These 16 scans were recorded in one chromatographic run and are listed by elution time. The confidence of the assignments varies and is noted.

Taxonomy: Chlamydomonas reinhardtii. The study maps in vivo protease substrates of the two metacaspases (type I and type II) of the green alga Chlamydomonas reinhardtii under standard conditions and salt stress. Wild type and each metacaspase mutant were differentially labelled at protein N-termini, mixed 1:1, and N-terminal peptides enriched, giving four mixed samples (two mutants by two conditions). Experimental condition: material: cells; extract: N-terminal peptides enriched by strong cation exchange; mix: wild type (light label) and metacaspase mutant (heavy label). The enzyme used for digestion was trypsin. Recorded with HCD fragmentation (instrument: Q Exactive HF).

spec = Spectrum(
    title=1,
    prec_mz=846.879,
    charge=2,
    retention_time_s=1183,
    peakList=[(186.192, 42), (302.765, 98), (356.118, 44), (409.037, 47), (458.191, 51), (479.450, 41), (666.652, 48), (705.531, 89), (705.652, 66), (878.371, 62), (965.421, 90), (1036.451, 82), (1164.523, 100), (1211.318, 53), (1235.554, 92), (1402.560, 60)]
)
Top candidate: NASNAAGAASGSSSGAQER
Match probability: 0.60
Runners-up: something else (0.40)
Precursor neutral mass: 1691.743 Da
Labelled peaks:
  458.191 b(5)+
  965.421 y(10)+
  1036.451 y(11)+
  1164.523 y(13)+
  1235.554 y(14)+

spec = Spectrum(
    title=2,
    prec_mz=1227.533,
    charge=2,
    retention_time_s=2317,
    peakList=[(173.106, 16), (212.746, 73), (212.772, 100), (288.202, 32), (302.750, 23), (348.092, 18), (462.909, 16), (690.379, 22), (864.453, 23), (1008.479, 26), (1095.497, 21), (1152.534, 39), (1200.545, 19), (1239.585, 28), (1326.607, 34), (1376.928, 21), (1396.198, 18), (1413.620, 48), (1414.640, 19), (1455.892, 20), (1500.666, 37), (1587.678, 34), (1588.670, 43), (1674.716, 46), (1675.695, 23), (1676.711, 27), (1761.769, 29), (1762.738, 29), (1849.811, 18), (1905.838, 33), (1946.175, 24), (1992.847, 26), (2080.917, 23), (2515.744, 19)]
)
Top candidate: unknown
Precursor neutral mass: 2453.051 Da

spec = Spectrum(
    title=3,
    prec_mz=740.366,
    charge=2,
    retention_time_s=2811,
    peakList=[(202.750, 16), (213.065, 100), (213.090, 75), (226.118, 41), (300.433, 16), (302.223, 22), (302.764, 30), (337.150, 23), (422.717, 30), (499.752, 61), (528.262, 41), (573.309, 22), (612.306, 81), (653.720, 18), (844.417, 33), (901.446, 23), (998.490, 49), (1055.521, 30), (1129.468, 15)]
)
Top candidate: QQPAGPGPSSGAAAAGR
Match probability: 0.90
Modified residues: none | Formula: C60H98N22O22 | Intensity explained: 60% | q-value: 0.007 | Taxon: Chlamydomonas reinhardtii | Precursor neutral mass: 1478.717 Da
Labelled peaks:
  226.118 internal-QP
  337.150 b(3)-NH3+
  422.717 y(10)++
  499.752 y(12)++
  528.262 y(13)++
  573.309 y(7)+
  612.306 y(15)++
  844.417 y(10)+
  901.446 y(11)+
  998.490 y(12)+
  1055.521 y(13)+

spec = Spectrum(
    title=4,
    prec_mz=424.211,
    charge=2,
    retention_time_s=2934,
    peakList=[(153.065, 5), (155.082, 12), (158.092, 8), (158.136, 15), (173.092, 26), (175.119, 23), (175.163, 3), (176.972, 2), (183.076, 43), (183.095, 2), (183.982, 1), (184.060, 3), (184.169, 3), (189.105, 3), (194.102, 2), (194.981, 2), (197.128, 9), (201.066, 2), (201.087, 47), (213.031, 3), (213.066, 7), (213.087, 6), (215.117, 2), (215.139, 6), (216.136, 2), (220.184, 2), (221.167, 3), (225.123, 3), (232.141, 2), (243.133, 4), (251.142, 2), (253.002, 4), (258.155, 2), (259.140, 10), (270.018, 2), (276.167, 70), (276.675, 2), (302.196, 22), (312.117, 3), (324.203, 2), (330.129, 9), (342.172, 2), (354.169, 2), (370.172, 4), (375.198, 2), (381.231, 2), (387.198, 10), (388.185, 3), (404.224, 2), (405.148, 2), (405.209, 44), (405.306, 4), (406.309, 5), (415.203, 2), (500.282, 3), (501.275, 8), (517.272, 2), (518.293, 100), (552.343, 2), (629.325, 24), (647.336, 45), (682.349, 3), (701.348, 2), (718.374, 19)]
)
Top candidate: (ac)-SAELETR
Match probability: 0.98
Modified residues: acetylation on the N-terminus | Formula: C34H58N10O15 | Intensity explained: 76% | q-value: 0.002 | Taxon: Chlamydomonas reinhardtii | Precursor neutral mass: 846.407 Da
Labelled peaks:
  158.092 y(1)-NH3+
  173.092 a(2)+
  175.119 y(1)+
  183.076 b(2)-H2O+
  201.087 b(2)+
  215.139 internal-EL-CO
  225.123 internal-EL-H2O
  243.133 internal-EL
  258.155 y(2)-H2O+
  259.140 y(2)-NH3+
  276.167 y(2)+
  312.117 b(3)-H2O+
  330.129 b(3)+
  387.198 y(3)-H2O+
  388.185 y(3)-NH3+
  405.209 y(3)+
  415.203 prec-H2O++
  500.282 y(4)-H2O+
  518.293 y(4)+
  629.325 y(5)-H2O+
  647.336 y(5)+
  701.348 y(6)-NH3+
  718.374 y(6)+

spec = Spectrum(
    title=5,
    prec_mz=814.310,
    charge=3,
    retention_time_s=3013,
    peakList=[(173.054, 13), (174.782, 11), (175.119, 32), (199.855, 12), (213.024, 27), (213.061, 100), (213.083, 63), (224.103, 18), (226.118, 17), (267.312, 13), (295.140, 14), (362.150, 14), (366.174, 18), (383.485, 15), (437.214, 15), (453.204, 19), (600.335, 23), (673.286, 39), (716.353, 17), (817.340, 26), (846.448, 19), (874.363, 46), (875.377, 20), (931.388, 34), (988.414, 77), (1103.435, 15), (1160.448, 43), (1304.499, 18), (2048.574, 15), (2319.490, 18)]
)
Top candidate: AGPSAATDGDM(ox)M(ox)GSGDGGGGSGYYDR
Match probability: 0.90
Modified residues: oxidation on M11 and oxidation on M12 | Formula: C95H141N29O43S2 | Intensity explained: 52% | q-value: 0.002 | Taxon: Chlamydomonas reinhardtii | Precursor neutral mass: 2439.908 Da
Labelled peaks:
  173.054 internal-DG
  175.119 y(1)+
  226.118 b(3)+
  295.140 b(4)-H2O+
  366.174 b(5)-H2O+
  437.214 b(6)-H2O+
  453.204 y(3)+
  673.286 y(5)+
  817.340 y(7)+
  874.363 y(8)+
  931.388 y(9)+
  988.414 y(10)+
  1103.435 y(11)+
  1160.448 y(12)+
  1304.499 y(14)+

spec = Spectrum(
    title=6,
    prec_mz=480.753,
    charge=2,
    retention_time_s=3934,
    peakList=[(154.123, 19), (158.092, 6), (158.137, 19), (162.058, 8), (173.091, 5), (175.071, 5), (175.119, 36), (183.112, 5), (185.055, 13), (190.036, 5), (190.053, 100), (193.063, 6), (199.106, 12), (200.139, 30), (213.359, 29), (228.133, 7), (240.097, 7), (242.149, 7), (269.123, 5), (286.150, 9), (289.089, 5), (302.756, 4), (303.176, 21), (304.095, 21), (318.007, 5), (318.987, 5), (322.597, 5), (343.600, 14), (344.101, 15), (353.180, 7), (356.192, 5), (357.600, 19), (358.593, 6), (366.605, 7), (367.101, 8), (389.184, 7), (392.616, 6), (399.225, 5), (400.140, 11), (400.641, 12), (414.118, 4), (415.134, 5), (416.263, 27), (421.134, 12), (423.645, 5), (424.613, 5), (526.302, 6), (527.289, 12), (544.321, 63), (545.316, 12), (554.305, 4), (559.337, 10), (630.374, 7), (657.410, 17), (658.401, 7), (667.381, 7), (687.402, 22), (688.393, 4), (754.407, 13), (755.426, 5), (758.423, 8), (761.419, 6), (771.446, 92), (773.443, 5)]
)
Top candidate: (ac)-M(ox)NIQLQR
Match probability: 0.95
Modified residues: acetylation on the N-terminus and oxidation on M1 | Formula: C39H69N13O13S | Intensity explained: 55% | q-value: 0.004 | Taxon: Chlamydomonas reinhardtii | Precursor neutral mass: 959.491 Da
Labelled peaks:
  158.092 y(1)-NH3+
  162.058 a(1)+
  175.119 y(1)+
  190.053 b(1)+
  200.139 internal-NI-CO
  228.133 internal-NI
  240.097 b(2)-CH4SO+
  242.149 internal-IQ
  286.150 y(2)-NH3+
  303.176 y(2)+
  304.095 b(2)+
  353.180 b(3)-CH4SO+
  356.192 internal-NIQ
  389.184 a(3)+
  416.263 y(3)+
  527.289 y(4)-NH3+
  544.321 y(4)+
  657.410 y(5)+
  771.446 y(6)+

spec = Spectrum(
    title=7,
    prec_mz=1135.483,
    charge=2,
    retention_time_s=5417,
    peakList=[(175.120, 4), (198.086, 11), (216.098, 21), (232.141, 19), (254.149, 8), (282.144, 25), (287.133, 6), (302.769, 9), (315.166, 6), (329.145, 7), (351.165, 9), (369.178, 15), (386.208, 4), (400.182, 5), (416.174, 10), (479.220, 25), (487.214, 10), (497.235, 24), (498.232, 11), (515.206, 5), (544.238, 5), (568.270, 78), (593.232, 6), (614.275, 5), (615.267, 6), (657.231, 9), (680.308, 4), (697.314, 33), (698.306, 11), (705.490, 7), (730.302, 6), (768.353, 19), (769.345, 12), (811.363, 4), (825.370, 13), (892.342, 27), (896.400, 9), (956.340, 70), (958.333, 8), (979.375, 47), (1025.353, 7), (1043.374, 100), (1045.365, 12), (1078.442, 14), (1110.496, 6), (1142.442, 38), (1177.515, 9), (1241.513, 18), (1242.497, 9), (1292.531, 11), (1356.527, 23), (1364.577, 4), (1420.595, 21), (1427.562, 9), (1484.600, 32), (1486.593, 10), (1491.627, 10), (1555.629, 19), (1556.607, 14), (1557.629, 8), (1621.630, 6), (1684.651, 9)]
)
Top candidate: none found
Precursor neutral mass: 2268.951 Da

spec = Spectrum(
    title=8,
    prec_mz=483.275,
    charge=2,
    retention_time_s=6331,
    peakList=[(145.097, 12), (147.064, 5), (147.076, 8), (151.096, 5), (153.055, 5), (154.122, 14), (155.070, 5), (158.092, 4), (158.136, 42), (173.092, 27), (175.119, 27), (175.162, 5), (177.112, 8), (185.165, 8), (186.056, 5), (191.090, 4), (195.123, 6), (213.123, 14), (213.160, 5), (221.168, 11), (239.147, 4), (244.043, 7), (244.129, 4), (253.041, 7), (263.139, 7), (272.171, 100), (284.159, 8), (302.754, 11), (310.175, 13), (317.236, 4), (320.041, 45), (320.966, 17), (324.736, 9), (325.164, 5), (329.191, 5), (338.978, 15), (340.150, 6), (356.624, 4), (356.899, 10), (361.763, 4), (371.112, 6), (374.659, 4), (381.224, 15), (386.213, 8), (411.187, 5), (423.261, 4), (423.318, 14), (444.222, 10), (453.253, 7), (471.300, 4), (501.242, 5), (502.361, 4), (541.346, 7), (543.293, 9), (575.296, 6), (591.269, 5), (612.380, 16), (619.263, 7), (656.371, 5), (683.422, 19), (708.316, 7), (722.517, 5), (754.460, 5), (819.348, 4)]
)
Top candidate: (pyro)-QVVLVGDPR
Match probability: 0.55
Runners-up: something else (0.45)
Precursor neutral mass: 964.535 Da
Labelled peaks:
  158.092 y(1)-NH3+
  175.119 y(1)+
  263.139 y(5)-H2O++
  272.171 y(2)+
  310.175 b(3)+
  423.261 b(4)+
  444.222 y(4)+
  543.293 y(5)+
  656.371 y(6)+

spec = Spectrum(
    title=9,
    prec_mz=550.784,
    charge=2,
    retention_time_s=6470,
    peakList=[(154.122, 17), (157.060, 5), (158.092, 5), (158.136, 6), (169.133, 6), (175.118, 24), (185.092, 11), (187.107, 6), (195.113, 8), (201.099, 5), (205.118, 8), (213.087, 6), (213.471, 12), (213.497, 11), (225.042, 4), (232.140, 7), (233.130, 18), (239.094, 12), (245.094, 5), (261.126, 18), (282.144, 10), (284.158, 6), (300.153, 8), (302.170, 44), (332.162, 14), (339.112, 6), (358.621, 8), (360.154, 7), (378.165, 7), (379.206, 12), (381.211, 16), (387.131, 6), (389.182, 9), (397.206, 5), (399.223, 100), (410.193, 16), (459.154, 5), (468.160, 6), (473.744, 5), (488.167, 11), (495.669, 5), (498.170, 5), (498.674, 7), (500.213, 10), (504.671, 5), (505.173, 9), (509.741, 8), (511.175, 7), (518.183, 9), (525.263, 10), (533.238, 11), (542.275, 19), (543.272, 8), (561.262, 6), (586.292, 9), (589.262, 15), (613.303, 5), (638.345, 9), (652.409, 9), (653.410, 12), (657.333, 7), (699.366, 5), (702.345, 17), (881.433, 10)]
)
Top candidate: M(ox)LAEGALPPSV
Match probability: 0.90
Modified residues: oxidation on M1 | Formula: C48H81N11O16S | Intensity explained: 48% | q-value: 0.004 | Taxon: Chlamydomonas reinhardtii | Precursor neutral mass: 1099.553 Da
Labelled peaks:
  185.092 internal-PS
  187.107 y(2)-H2O+
  195.113 internal-PP
  205.118 y(2)+
  233.130 a(2)+
  261.126 b(2)+
  282.144 internal-PPS
  284.158 y(3)-H2O+
  302.170 y(3)+
  332.162 b(3)+
  381.211 y(4)-H2O+
  397.206 b(4)-CH4SO+
  399.223 y(4)+
  500.213 b(5)-H2O+
  525.263 b(6)-CH4SO+
  542.275 prec-NH3++
  589.262 b(6)+
  638.345 b(7)-CH4SO+
  702.345 b(7)+

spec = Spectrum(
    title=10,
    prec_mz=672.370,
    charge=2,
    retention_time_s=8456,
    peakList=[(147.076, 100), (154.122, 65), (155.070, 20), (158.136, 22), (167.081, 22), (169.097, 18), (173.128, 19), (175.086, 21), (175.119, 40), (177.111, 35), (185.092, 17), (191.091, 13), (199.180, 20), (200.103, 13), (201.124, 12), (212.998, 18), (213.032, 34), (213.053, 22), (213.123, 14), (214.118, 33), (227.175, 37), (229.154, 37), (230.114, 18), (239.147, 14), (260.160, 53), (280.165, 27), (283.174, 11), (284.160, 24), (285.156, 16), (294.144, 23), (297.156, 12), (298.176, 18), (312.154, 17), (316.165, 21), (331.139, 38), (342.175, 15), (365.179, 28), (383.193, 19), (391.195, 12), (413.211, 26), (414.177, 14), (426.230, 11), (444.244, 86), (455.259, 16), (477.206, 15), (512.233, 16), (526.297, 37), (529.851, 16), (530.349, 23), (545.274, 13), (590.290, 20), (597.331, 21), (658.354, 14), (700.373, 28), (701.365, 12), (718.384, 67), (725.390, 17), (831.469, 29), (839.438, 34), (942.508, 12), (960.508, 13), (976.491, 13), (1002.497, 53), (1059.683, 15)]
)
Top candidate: AAAAGALAQNYIIP
Match probability: 0.98
Modified residues: none | Formula: C61H98N16O18 | Intensity explained: 18% | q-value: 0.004 | Taxon: Chlamydomonas reinhardtii | Precursor neutral mass: 1342.725 Da
Labelled peaks:
  214.118 b(3)+
  229.154 y(2)+
  285.156 b(4)+
  342.175 b(5)+
  413.211 b(6)+
  526.297 b(7)+
  597.331 b(8)+
  725.390 b(9)+
  839.438 b(10)+
  1002.497 b(11)+

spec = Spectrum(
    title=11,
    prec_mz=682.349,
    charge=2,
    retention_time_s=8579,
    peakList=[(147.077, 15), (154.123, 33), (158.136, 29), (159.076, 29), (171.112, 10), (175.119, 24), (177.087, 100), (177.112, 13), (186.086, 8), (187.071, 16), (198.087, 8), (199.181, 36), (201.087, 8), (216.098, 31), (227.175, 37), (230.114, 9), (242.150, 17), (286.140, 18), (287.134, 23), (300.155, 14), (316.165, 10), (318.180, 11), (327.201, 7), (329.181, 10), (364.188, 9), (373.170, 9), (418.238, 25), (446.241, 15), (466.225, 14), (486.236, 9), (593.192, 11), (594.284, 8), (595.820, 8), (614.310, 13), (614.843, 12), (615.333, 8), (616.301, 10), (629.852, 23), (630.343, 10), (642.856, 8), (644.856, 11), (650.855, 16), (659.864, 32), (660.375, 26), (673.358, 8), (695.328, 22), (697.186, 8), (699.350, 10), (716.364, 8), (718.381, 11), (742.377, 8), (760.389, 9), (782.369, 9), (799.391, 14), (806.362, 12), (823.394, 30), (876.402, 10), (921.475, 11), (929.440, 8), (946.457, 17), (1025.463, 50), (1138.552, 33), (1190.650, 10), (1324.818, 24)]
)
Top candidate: ADVSQLQGFLGASA
Match probability: 0.95
Modified residues: none | Formula: C59H94N16O21 | Intensity explained: 33% | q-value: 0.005 | Taxon: Chlamydomonas reinhardtii | Precursor neutral mass: 1362.683 Da
Labelled peaks:
  159.076 a(2)+
  177.087 y(2)+
  187.071 b(2)+
  198.087 internal-GAS-H2O
  216.098 internal-GAS
  230.114 y(3)-H2O+
  242.150 internal-LGA
  286.140 b(3)+
  287.134 y(4)-H2O+
  318.180 internal-GFL
  329.181 internal-SQL
  373.170 b(4)+
  446.241 internal-LQGF
  614.310 b(6)+
  742.377 b(7)+
  782.369 b(8)-NH3+
  799.391 b(8)+
  929.440 b(9)-NH3+
  946.457 b(9)+

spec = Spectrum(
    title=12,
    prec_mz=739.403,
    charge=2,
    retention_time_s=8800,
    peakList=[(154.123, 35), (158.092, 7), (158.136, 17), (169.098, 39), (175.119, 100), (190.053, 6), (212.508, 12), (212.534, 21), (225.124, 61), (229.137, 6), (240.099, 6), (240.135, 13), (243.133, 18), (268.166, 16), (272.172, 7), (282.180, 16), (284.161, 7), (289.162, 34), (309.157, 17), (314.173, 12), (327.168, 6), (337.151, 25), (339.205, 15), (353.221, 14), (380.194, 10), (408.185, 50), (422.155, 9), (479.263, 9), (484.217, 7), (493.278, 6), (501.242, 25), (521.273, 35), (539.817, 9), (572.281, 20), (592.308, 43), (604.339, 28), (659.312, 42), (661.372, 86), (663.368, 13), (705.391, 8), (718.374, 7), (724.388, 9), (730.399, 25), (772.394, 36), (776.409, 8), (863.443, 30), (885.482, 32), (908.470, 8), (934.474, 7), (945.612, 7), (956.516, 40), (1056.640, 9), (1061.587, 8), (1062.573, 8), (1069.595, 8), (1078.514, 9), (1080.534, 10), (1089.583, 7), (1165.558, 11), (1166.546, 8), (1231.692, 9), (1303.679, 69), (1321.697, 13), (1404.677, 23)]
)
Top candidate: no reliable match
Precursor neutral mass: 1476.791 Da

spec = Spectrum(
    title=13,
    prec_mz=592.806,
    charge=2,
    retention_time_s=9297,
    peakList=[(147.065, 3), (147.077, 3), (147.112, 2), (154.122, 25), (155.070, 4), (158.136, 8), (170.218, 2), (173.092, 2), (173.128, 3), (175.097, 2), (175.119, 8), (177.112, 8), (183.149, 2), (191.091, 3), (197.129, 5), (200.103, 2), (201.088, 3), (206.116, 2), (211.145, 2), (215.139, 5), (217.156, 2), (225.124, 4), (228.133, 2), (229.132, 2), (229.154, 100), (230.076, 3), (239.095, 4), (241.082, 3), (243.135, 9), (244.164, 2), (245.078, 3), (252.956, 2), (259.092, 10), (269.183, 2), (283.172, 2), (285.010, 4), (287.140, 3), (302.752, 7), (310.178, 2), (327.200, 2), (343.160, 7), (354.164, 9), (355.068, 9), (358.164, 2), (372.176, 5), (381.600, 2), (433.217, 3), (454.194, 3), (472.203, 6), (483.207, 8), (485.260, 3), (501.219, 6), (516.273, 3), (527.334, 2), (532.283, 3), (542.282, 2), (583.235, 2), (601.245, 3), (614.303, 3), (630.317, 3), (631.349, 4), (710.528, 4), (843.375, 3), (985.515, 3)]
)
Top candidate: ELEELNDIPL
Match probability: 0.85
Runners-up: something else (0.15)
Modified residues: none | Formula: C52H85N11O20 | Intensity explained: 52% | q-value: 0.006 | Taxon: Chlamydomonas reinhardtii | Precursor neutral mass: 1183.597 Da
Labelled peaks:
  211.145 y(2)-H2O+
  215.139 a(2)+
  225.124 b(2)-H2O+
  228.133 internal-LN
  229.154 y(2)+
  230.076 internal-ND
  241.082 internal-EE-H2O
  243.135 b(2)+
  259.092 internal-EE
  343.160 internal-LND
  354.164 b(3)-H2O+
  372.176 b(3)+
  472.203 internal-ELND
  483.207 b(4)-H2O+
  485.260 internal-LEEL
  501.219 b(4)+
  614.303 b(5)+
  843.375 b(7)+

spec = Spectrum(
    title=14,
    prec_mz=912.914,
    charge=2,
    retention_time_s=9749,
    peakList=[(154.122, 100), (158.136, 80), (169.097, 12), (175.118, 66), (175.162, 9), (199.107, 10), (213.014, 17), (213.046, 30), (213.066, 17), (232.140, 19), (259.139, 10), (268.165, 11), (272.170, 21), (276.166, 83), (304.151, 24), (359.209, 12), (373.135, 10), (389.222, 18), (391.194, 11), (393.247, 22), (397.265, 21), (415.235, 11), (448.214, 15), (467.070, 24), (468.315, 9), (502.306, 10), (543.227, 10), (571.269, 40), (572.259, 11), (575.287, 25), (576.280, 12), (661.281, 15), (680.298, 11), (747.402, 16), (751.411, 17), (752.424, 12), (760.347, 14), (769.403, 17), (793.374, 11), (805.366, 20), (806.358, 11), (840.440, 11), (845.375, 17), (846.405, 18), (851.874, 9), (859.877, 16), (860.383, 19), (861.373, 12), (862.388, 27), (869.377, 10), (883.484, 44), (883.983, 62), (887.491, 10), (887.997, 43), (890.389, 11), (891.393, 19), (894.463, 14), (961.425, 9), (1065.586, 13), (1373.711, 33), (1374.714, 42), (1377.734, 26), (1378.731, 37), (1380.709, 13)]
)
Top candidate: no reliable match
Precursor neutral mass: 1823.813 Da

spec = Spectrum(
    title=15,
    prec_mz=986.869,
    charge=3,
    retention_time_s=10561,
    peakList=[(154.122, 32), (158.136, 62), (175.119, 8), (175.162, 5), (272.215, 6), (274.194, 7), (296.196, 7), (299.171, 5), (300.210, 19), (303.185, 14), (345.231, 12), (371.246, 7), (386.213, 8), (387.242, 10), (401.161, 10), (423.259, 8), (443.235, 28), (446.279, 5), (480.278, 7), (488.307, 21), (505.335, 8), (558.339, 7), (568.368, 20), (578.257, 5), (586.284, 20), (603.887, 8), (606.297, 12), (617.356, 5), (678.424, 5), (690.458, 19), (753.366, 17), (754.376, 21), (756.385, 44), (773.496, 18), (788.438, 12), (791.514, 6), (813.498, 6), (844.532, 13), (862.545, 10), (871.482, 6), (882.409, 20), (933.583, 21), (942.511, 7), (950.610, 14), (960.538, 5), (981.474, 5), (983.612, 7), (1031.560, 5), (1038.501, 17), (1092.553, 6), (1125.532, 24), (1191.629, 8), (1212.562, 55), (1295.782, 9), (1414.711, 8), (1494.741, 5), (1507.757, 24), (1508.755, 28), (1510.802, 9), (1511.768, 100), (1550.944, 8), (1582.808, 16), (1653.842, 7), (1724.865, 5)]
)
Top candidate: not identified
Precursor neutral mass: 2957.585 Da

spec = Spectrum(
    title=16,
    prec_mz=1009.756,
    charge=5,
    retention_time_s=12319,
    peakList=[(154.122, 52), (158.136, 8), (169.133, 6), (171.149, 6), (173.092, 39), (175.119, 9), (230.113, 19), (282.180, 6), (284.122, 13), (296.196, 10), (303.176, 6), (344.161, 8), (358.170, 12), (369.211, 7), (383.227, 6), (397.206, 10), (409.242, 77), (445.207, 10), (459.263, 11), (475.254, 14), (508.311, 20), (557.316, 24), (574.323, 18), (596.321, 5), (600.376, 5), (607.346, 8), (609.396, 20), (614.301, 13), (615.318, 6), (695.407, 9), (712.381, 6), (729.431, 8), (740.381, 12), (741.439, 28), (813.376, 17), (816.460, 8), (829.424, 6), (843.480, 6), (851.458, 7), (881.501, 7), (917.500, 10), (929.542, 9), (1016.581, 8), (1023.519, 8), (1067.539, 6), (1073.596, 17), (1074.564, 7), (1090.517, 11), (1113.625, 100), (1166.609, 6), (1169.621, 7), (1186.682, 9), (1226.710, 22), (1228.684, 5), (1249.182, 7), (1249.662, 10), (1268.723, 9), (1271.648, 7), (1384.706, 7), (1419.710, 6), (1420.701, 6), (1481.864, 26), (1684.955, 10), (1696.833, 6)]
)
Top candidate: none found
Precursor neutral mass: 5043.744 Da